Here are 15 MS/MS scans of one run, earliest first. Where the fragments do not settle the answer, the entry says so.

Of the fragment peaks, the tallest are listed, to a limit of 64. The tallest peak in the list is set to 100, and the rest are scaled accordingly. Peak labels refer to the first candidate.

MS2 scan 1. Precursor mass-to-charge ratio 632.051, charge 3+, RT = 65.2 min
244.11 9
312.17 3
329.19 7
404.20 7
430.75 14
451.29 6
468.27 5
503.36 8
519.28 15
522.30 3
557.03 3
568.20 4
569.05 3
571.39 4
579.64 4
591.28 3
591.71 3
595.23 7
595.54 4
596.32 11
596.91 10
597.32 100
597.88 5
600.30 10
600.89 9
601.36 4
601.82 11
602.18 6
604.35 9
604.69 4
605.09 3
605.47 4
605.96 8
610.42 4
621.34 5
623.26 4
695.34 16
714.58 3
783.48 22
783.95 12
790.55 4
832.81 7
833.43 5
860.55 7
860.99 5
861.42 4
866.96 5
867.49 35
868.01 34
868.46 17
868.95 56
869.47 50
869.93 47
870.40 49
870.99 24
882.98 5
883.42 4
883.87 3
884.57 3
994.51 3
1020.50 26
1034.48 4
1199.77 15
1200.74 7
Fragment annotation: 329.19 (y3), 430.75 (y5++), 1199.77 (y8), 600.30 (y8++), 468.27 (b1), 596.32 (b2), 695.34 (b3), 1034.48 (b6), 783.48 (b8++), 312.17 (y3-NH3), 1200.74 (y8 M+1)
Best match: [+304.2071]-YQVPIEVK[+304.2071]PGR (uncertain, 60%)

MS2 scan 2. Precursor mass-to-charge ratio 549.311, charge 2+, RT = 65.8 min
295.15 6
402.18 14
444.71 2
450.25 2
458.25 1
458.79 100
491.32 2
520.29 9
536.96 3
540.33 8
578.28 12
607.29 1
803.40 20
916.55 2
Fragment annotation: 295.15 (y2), 520.29 (y4), 607.29 (y5), 491.32 (b2), 578.28 (b3), 803.40 (b5), 916.55 (b6), 540.33 (prec-H2O++)
Best match: [+304.2071]-SVSPQLY (secure, 99%)
PTMs: a TMTpro tag on the N-terminus
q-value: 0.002

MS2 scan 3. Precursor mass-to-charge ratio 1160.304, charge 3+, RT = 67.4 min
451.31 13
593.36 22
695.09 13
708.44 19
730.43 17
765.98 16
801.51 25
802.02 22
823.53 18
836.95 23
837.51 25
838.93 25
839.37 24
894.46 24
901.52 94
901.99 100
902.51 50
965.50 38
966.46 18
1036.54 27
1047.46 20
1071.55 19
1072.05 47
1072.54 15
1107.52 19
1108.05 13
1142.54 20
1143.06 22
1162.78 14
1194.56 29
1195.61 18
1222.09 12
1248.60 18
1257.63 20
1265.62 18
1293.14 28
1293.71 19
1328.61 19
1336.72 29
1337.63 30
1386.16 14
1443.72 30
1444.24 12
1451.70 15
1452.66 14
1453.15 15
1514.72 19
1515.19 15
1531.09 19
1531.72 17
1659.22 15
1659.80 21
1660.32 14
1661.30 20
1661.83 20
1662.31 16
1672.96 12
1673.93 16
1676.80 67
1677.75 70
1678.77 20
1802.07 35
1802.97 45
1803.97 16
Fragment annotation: 451.31 (y1), 593.36 (y3), 708.44 (y4), 823.53 (y5), 894.46 (y6), 965.50 (y7), 1036.54 (y8), 1194.56 (y10), 1265.62 (y11), 1336.72 (y12), 1451.70 (y13), 1676.80 (y16), 838.93 (y16++), 1453.15 (y26++), 1531.09 (y28++), 730.43 (b5), 1162.78 (b6), 695.09 (b8++), 765.98 (b10++), 801.51 (b11++), 1672.96 (b12), 837.51 (b12++), 1802.07 (b13), 901.99 (b13++), 1072.05 (b17++), 1107.52 (b18++), 1143.06 (b19++), 1222.09 (b21++), 1257.63 (b22++), 1293.14 (b23++), 1328.61 (b24++), 1386.16 (b25++), 1443.72 (b26++), 1514.72 (b28++), 1659.80 (y16-NH3), 966.46 (y7 M+1), 1195.61 (y10 M+1), 1337.63 (y12 M+1), 1677.75 (y16 M+1), 1802.97 (b13 M+1)
Best match: [+304.2071]-LGVGVK[+304.2071]PEAAAAEPGADAAGTAAADDAAK[+304.2071] at M+1 (secure, 99%)
PTMs: a TMTpro tag on the N-terminus, a TMTpro tag on K6 and a TMTpro tag on K29
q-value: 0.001

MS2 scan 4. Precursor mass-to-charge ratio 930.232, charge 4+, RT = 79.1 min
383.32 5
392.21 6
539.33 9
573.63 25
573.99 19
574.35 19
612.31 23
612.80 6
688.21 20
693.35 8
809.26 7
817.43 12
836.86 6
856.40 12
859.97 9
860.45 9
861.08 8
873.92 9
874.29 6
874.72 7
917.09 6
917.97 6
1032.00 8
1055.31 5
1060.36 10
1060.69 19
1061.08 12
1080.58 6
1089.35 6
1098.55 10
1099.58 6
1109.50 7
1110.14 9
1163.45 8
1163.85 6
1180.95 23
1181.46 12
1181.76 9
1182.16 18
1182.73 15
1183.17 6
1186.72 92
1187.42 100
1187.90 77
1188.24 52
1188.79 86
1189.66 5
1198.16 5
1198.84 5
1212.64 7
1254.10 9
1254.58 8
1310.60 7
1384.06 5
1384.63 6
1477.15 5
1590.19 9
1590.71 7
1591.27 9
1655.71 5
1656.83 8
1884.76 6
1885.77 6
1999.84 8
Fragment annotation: 383.32 (y4++), 612.80 (y9++), 859.97 (y13++), 612.31 (y14+++), 1032.00 (y16++), 688.21 (y16+++), 1089.35 (y17++), 1254.10 (y20++), 873.92 (y21+++), 1590.19 (y26++), 1060.36 (y26+++), 1109.50 (y27+++), 392.21 (b1), 539.33 (b2), 693.35 (b4), 856.40 (b5), 1098.55 (b7), 1655.71 (b12), 1198.84 (b18++), 1384.06 (b22++), 1477.15 (b24++), 1384.63 (a10), 1099.58 (b7 M+1)
Best match: [+304.2071]-SFPGYLELSNQDLDDLRQPSGEGETGK[+304.2071]R at M+1 (uncertain, 50%); or [+304.2071]-SFPGYLELSN[+0.9840]QDLDDLRQPSGEGETGK[+304.2071]R (outside chance, 25%); or [+304.2071]-SFPGYLELSNQDLDDLRQ[+0.9840]PSGEGETGK[+304.2071]R (outside chance, 15%); or [+304.2071]-SFPGYLELSNQ[+0.9840]DLDDLRQPSGEGETGK[+304.2071]R (outside chance, 10%)
The extra dalton could be deamidation or an isotope peak.

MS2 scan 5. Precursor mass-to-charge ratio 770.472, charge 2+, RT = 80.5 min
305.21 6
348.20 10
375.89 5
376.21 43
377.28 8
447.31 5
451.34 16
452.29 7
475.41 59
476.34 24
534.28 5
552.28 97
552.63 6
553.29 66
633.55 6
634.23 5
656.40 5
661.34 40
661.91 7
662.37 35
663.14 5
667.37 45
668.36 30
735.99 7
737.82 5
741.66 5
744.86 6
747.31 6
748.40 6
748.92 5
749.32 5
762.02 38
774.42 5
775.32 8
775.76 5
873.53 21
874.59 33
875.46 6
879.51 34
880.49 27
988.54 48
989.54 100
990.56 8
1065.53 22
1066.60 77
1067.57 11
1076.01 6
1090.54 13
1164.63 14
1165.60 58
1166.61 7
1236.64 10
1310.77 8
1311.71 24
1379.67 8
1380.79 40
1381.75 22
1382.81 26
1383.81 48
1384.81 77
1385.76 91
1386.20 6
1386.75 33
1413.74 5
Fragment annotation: 451.34 (y1), 552.28 (y2), 667.37 (y3), 879.51 (y5), 1065.53 (y6), 1164.63 (y7), 376.21 (b1), 475.41 (b2), 661.34 (b3), 774.42 (b4), 873.53 (b5), 988.54 (b6), 534.28 (y2-H2O), 748.40 (y4-H2O), 348.20 (a1), 447.31 (a2), 377.28 (b1 M+1), 476.34 (b2 M+1)
Best match: [+304.2071]-AVWIVDTK[+304.2071] (secure, 99%)
PTMs: a TMTpro tag on the N-terminus and a TMTpro tag on K8
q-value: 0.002

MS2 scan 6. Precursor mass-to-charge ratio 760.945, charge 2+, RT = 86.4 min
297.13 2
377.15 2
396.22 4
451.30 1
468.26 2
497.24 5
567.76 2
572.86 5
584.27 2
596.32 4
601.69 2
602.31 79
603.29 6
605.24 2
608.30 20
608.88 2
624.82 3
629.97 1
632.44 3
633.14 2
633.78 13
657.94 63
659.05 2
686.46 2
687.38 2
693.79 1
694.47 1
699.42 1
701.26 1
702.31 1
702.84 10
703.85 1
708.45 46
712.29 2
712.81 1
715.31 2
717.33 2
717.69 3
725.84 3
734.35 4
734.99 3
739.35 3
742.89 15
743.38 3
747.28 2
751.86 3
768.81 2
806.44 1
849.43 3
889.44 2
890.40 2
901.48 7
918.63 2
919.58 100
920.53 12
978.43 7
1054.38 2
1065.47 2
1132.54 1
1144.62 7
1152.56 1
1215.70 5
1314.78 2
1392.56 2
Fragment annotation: 377.15 (y4), 602.31 (y7), 632.44 (b3), 919.58 (b6), 1144.62 (b9), 1215.70 (b10), 1314.78 (b11), 901.48 (b6-H2O), 751.86 (prec-H2O++), 603.29 (y7 M+1), 920.53 (b6 M+1)
Best match: [+304.2071]-TLLSSIPGAAVTS (secure, 99%)
PTMs: a TMTpro tag on the N-terminus
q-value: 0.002

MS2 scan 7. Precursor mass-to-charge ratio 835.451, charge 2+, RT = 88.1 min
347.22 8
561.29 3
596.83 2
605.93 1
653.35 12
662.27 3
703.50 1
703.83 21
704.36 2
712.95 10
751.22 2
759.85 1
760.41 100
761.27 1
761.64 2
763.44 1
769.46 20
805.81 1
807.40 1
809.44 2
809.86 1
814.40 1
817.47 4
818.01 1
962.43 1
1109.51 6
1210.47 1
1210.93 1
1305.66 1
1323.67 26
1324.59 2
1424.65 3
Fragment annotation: 347.22 (y3), 561.29 (y5), 809.44 (y7), 962.43 (b6), 1109.51 (b7), 1323.67 (b9), 1424.65 (b10), 1305.66 (b9-H2O), 1324.59 (b9 M+1)
Best match: [+304.2071]-VVDENTFTITLN (secure, 99%)
PTMs: a TMTpro tag on the N-terminus
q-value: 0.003

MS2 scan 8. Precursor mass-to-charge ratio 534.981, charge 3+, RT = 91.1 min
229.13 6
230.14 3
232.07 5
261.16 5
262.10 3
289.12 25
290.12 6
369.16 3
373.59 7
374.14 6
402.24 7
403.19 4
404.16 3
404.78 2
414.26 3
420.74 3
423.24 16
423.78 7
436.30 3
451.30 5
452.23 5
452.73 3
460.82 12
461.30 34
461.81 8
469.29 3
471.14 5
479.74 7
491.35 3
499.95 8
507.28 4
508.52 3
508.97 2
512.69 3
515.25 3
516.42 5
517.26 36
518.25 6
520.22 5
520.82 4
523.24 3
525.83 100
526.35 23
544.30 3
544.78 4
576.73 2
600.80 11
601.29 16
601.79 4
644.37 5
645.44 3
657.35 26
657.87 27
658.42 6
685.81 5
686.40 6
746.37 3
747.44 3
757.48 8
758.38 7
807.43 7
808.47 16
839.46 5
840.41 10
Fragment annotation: 232.07 (y2), 289.12 (y3), 402.24 (y4), 515.25 (y5), 644.37 (y6), 757.48 (y7), 746.37 (b5), 423.24 (b6++), 601.29 (b9++), 657.87 (b10++), 645.44 (y6 M+1)
Best match: [+304.2071]-QAGNAVLELLGGR at M+1 (probable, 90%)
PTMs: a TMTpro tag on the N-terminus
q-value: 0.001

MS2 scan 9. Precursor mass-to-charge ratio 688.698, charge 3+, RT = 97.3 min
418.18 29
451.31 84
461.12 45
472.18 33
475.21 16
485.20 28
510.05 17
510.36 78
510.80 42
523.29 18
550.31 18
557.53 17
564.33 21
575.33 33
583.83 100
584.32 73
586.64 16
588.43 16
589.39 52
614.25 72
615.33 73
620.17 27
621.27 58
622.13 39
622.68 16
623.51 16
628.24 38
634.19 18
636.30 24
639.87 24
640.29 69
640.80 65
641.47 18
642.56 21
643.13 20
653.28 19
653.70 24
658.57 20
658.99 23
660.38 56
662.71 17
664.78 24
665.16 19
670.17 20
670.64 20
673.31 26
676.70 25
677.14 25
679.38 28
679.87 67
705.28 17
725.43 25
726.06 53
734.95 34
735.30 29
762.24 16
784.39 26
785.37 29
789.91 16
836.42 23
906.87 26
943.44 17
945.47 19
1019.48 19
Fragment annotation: 485.20 (y3), 614.25 (y4), 784.39 (y6), 836.42 (y14++), 1019.48 (b7), 510.36 (b7++), 583.83 (b8++), 640.29 (b9++), 725.43 (b11++), 789.91 (b12++)
Best match: [+304.2071]-SQSLDLAFLVAEM[+15.9949]YR at M+1 (probable, 85%)
PTMs: a TMTpro tag on the N-terminus and oxidation on M13
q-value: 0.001

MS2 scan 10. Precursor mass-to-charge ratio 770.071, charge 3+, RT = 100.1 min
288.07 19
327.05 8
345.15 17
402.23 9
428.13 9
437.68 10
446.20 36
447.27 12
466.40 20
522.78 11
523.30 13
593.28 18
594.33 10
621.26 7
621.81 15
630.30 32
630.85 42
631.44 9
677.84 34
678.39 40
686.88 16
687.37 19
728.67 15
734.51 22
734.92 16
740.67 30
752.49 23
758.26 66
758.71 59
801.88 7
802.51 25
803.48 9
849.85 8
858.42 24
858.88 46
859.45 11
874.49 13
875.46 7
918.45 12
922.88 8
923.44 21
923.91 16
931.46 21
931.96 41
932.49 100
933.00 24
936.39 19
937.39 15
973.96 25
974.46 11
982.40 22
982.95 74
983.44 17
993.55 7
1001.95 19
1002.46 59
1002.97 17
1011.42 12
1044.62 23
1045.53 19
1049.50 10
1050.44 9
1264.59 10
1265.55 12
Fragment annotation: 288.07 (y3), 345.15 (y4), 446.20 (y5), 593.28 (y6), 936.39 (y9), 1049.50 (y10), 1264.59 (y12), 874.49 (b6), 931.46 (b7), 1044.62 (b8), 630.30 (b10++), 687.37 (b11++), 801.88 (b13++), 858.88 (b14++), 932.49 (b15++), 982.95 (b16++), 1011.42 (b17++), 327.05 (y4-H2O), 428.13 (y5-H2O), 918.45 (y9-H2O), 621.26 (b10-H2O++), 677.84 (b11-H2O++), 922.88 (b15-H2O++), 447.27 (y5 M+1), 875.46 (b6 M+1), 1045.53 (b8 M+1)
Best match: [+304.2071]-IAANEAGINTLDDLFTGPTA (probable, 90%)
PTMs: a TMTpro tag on the N-terminus
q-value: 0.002

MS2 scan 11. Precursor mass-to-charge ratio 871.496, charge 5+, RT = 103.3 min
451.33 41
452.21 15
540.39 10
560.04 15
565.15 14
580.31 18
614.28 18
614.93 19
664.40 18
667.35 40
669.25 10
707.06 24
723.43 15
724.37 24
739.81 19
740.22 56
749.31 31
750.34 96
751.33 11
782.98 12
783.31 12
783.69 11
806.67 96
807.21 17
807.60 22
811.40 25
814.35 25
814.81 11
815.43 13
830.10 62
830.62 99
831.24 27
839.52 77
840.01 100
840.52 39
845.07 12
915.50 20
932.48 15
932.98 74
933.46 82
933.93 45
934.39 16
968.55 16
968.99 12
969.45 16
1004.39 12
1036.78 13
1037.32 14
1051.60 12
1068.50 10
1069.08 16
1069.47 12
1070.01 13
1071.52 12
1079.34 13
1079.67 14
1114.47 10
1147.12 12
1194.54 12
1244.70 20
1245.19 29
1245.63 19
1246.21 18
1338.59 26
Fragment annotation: 451.33 (y1), 580.31 (y2), 667.35 (y3), 814.35 (y4), 915.50 (y5), 932.98 (y16++), 968.55 (y17++), 1004.39 (y18++), 1069.08 (y19++), 932.48 (b7), 840.01 (b11++), 1245.19 (b20++), 452.21 (y1 M+1)
Best match: [+304.2071]-VSSGTPVITVK[+304.2071]PNSAAVEAAPAAGAVEALAVTFSEK[+304.2071] at M+1 (probable, 90%)
PTMs: a TMTpro tag on the N-terminus, a TMTpro tag on K11 and a TMTpro tag on K36
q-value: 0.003

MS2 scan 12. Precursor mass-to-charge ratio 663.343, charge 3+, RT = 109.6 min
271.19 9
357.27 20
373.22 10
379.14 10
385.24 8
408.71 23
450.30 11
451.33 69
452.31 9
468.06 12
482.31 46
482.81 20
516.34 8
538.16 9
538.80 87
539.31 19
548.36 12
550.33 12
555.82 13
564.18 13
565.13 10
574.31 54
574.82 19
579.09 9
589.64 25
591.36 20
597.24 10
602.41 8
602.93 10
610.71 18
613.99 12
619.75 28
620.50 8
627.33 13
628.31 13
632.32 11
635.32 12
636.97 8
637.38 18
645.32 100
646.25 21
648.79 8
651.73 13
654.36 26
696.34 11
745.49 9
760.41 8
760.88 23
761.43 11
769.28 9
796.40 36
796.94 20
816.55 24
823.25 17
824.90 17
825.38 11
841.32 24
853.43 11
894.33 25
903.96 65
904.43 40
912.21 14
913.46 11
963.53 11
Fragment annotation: 468.06 (y5), 597.24 (y6), 841.32 (y8), 632.32 (b3), 745.49 (b4), 816.55 (b5), 963.53 (b6), 482.31 (b6++), 538.80 (b7++), 574.31 (b8++), 696.34 (b10++), 760.88 (b11++), 796.40 (b12++), 824.90 (b13++), 853.43 (b14++), 903.96 (b15++), 379.14 (y4-H2O)
Best match: [+304.2071]-DIVLAFLADEEAGGTY (probable, 90%)
PTMs: a TMTpro tag on the N-terminus
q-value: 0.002

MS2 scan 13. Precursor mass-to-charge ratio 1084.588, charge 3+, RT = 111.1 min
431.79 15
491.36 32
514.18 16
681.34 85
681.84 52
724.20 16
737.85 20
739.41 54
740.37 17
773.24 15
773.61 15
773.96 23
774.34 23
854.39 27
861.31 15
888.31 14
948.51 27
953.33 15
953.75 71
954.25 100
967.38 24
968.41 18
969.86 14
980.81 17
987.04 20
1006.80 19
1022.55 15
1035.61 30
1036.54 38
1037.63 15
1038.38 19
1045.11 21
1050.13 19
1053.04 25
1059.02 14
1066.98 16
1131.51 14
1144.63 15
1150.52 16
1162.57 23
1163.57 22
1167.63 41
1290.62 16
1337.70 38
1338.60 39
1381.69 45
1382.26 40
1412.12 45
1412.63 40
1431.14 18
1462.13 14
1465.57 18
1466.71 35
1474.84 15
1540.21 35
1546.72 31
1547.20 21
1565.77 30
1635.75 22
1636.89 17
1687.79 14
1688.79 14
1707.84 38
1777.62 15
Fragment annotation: 739.41 (y7), 854.39 (y8), 967.38 (y9), 1167.63 (y11), 1337.70 (y13), 1635.75 (y16), 1381.69 (y27++), 1431.14 (y28++), 954.25 (y28+++), 491.36 (b2), 1162.57 (b8), 1290.62 (b9), 681.34 (b10++), 1474.84 (b11), 987.04 (b17++), 1412.12 (b25++), 1150.52 (y11-NH3), 1144.63 (b8-H2O), 1035.61 (a7), 740.37 (y7 M+1), 968.41 (y9 M+1), 1338.60 (y13 M+1), 1636.89 (y16 M+1)
Best match: [+304.2071]-SVPC[+57.0215]LTTVQALAAAVQGIEALN[+0.9840]HGDVGVR (probable, 95%)
PTMs: a TMTpro tag on the N-terminus, carbamidomethylation on C4 and deamidation on N22
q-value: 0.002

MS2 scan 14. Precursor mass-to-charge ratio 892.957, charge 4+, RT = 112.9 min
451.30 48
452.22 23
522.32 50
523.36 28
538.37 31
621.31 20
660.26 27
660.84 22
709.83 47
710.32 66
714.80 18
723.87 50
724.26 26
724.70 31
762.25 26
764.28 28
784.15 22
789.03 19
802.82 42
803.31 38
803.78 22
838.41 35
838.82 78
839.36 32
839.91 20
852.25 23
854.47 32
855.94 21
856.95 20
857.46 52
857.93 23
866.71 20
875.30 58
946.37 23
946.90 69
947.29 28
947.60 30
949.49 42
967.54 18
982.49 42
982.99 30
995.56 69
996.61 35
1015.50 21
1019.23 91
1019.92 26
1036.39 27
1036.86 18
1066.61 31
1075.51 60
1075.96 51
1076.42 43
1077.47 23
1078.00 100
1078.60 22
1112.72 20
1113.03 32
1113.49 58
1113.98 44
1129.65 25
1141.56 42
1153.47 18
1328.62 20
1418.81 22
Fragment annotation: 995.56 (y10), 1066.61 (y11), 838.82 (y17++), 946.90 (y19++), 982.49 (y20++), 1075.96 (y21++), 1418.81 (b11), 996.61 (y10 M+1)
Best match: [+304.2071]-TSAVDALIDEVWADTDDPPADAPAALQALVGR at M+1 (probable, 90%)
PTMs: a TMTpro tag on the N-terminus
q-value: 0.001

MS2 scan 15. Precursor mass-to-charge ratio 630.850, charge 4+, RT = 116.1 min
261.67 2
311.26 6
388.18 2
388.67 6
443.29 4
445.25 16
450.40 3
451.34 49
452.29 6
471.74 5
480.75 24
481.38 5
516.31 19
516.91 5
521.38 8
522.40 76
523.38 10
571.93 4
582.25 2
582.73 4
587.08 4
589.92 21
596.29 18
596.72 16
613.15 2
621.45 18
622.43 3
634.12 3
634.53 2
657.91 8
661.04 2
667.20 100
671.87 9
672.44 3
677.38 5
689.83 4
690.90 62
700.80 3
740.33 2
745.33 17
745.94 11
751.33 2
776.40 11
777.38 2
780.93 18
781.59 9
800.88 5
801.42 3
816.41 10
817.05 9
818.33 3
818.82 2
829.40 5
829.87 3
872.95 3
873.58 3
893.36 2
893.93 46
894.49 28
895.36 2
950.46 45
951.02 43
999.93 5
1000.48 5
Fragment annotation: 451.34 (y1), 522.40 (y2), 621.45 (y3), 671.87 (y10++), 745.33 (y11++), 816.41 (y13++), 872.95 (y14++), 677.38 (b4), 776.40 (b5), 445.25 (b6++), 480.75 (b7++), 516.31 (b8++), 589.92 (b9++), 689.83 (b11++), 893.93 (b15++), 950.46 (b16++), 780.93 (y12++ or b13-H2O++), 452.29 (y1 M+1), 523.38 (y2 M+1), 622.43 (y3 M+1), 777.38 (b5 M+1)
Best match: [+304.2071]-DADAVLAAFAETVGEIVAK[+304.2071] plus a sodium ion in place of a proton (+21.982 Da), site not determined (probable, 90%)

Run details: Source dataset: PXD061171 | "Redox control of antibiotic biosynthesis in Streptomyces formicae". Organism of origin: Streptomyces formicae. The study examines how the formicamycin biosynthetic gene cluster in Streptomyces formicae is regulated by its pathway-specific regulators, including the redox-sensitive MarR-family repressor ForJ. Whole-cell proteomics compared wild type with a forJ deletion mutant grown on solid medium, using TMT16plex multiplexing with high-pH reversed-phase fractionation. Proteins were cut into peptides with trypsin. Fragmentation was carried out by CID, with Orbitrap Eclipse as the instrument. The fragment scans are low resolution (about ±0.5 m/z).